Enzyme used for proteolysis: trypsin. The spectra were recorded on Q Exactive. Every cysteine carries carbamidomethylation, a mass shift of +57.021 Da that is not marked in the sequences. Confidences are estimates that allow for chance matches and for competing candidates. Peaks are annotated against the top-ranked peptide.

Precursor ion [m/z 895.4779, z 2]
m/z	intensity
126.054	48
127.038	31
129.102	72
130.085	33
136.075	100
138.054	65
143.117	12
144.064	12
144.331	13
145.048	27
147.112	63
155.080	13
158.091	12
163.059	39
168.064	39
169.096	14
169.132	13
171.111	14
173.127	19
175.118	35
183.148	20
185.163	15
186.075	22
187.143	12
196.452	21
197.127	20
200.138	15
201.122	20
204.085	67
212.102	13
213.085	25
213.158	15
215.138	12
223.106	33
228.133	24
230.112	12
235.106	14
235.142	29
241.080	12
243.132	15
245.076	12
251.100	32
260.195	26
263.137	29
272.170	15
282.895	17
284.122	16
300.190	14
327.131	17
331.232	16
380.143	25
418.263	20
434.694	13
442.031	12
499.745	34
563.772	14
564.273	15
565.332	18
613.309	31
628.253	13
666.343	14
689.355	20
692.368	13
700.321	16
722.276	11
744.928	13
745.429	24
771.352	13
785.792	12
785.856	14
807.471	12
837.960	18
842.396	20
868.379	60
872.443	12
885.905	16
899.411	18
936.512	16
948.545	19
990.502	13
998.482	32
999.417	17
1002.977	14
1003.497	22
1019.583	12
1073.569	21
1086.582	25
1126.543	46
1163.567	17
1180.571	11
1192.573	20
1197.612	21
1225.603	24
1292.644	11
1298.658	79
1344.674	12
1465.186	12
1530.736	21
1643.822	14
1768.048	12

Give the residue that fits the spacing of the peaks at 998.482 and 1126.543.
The match is glutamine (Q): gap 128.061, residue mass 128.059.

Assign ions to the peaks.
147.112  y1
260.195  y2
331.232  y3
418.263  y4
565.332  y5
948.545  y9
1019.583  y10
744.928  y14^2+
837.960  y16^2+
700.321  b6
771.352  b7
842.396  b8
899.411  b9
998.482  b10
499.745  b10^2+
1126.543  b11
563.772  b11^2+
1225.603  b12
613.309  b12^2+
1530.736  b15
1643.822  b16
129.102  y1-H2O
130.085  y1-NH3
1197.612  a12
228.133  internal AGV
564.273  b11^2+ 13C

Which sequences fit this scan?
DADREIAAGVQVFSALK, probability 0.99

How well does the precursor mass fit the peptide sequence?
The theoretical value, m/z 895.4758, yields a relative error of +2.4 ppm.